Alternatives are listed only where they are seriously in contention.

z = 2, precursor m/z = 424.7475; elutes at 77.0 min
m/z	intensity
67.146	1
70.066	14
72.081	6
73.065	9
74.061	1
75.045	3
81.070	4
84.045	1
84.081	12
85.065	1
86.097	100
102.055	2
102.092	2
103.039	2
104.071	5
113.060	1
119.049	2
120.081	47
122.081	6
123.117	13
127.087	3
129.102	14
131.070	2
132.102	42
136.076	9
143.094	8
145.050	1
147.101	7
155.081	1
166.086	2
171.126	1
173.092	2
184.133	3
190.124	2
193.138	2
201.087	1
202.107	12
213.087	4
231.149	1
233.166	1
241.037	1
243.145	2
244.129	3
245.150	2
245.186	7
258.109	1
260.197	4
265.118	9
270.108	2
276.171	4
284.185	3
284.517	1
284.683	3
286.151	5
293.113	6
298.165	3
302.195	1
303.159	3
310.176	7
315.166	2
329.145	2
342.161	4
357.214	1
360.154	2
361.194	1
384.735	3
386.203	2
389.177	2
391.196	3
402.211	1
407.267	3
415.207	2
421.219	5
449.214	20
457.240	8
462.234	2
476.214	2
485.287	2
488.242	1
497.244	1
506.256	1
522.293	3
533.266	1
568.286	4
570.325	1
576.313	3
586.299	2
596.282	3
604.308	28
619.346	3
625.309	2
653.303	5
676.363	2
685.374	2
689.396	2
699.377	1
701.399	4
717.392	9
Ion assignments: y1 +L = 132.102; y2 +L = 245.186; b2 +KD = 244.129; b3 +A = 315.166; b4 +A = 386.203; b5 +A = 457.240; b6 +F = 604.308; b7 +L = 717.392; b6-H2O = 586.299; b7-H2O = 699.377; a6 = 576.313; a7 = 689.396; internal-DAA = 258.109; internal-DAAA = 329.145; imm K-NH3 = 84.081; imm L/I = 86.097; imm F = 120.081
Suggested sequence: KDAAAFLL
Assignment confidence: near certain, 99%
Matched intensity: 48%
Backbone bonds with an ion: 6 of 7
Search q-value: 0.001
Source protein: Clustered mitochondria protein homolog (CLUH, O75153)
Residues: 744-751

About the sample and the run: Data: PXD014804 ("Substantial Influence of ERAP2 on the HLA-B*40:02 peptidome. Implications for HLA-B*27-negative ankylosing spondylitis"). The analysed material came from Homo sapiens. Conditions of this sample: strain: HMy2.C1R transfected with HLA-B*40:02; material: B lymphoblastoid cells; extract: HLA class I-bound peptides (W6/32 immunoaffinity, acid elution). The samples were not digested with a protease. Data were collected with HCD fragmentation on Q Exactive.